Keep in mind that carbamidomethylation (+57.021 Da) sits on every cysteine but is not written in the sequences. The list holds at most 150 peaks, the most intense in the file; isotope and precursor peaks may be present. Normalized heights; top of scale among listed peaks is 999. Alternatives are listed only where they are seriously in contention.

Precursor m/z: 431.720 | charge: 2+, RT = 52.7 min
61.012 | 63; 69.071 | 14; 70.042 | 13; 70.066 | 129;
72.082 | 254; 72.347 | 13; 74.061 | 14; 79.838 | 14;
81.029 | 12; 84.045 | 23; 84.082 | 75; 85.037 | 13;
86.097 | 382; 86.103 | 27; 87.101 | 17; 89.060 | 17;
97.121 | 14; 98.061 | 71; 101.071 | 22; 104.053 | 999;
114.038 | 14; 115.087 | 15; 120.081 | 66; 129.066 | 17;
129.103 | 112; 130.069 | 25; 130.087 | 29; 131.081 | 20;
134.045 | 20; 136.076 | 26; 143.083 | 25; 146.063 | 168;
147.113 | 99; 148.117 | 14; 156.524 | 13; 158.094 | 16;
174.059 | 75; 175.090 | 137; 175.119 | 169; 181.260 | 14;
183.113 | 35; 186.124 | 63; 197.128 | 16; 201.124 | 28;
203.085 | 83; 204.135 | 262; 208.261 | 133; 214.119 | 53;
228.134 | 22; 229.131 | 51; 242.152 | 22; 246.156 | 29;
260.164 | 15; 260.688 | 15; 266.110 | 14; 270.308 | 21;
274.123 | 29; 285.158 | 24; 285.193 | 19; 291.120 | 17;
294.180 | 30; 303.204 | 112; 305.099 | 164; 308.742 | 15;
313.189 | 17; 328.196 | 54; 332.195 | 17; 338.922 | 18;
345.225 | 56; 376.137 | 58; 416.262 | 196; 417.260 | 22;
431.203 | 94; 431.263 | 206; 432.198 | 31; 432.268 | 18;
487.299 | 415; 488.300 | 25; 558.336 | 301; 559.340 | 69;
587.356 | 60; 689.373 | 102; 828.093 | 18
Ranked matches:
* [Acetyl]-MMAAAVAR: 99%
Modified residues: acetylation on the N-terminus; Molecular formula: C35H63N11O10S2; Bond coverage: 7 of 7; Source protein: 1-phosphatidylinositol 4-kinase (PI4KA, A0ABI8ADM1); Organism: Felis catus
What each peak is:
ion	m/z
Imm-M	104.053
y5+	487.299
y6+	558.336
Imm-V	72.082
y4+	416.262
y1+	175.119
a1+	146.063
b2+	305.099
internal MA-CO	175.090
y7+	689.373
internal MA	203.085
b1+	174.059
y6+ iso1	559.340
b3+	376.137
y3+	345.225
y3-NH3+	328.196
internal AAA	214.119
y2-NH3+	229.131
internal MAA	274.123
y2+	246.156
internal AA	143.083
y5+ iso1	488.300
internal AAV	242.152
internal AAAV	313.189
y1-NH3+	158.094
internal AA-CO	115.087

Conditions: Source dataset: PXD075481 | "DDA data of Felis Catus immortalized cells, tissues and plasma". Species sampled: Felis catus. Sample details: material: brain tissue; health: healthy. Protein cleavage by trypsin. Measured on Q Exactive HF (HCD).